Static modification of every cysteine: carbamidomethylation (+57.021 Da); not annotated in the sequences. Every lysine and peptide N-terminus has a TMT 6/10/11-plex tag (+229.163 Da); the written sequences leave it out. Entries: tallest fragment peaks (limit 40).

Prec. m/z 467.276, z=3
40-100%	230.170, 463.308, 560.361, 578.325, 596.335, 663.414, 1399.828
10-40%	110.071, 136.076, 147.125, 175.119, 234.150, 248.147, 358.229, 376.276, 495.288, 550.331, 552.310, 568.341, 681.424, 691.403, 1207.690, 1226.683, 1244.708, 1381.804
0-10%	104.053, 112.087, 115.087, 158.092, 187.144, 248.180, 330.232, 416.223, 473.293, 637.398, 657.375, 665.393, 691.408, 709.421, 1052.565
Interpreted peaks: y1+ = 376.276 | y2+ = 463.308 | y3+ = 560.361 | y4+ = 691.403 | b1+ = 358.229 | b2+ = 495.288 | b2++ = 248.147 | b3+ = 596.335 | b4+ = 709.421 | b3-H2O+ = 578.325 | b4-H2O+ = 691.408 | a1+ = 330.232 | a3+ = 568.341 | a4+ = 681.424 | Imm-M = 104.053 | Imm-H = 110.071 | whole tag = 230.170
Sequences that fit: {"QHTIMPSK": "near certain, 99%"}
Modified residues: only the fixed ones
Formula: C56[13C]8H108N14[15N]2O16S
Calculated monoisotopic mass: 1398.8059 Da
Cleavages seen: 7 of 7
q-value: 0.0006
Protein: S-methyl-5'-thioadenosine phosphorylase (MTAP, Q13126)
Taxon: Homo sapiens
Observed mass: 1398.806 Da

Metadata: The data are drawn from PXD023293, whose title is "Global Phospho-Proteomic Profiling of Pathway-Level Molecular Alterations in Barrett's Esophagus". The sample derives from Homo sapiens. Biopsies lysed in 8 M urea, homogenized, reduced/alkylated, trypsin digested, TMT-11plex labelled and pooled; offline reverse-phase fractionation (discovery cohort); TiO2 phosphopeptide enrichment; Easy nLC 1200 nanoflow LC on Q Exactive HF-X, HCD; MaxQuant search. Recorded for this sample: material: esophageal biopsy; multiplexed: Barrett's esophagus, paired adjacent normal and non-Barrett's control biopsies. Protease: trypsin. MS/MS acquired on Q Exactive HF-X. Peaks come from MaxQuant's processed lists, in which most multiply charged fragments are given as 1+.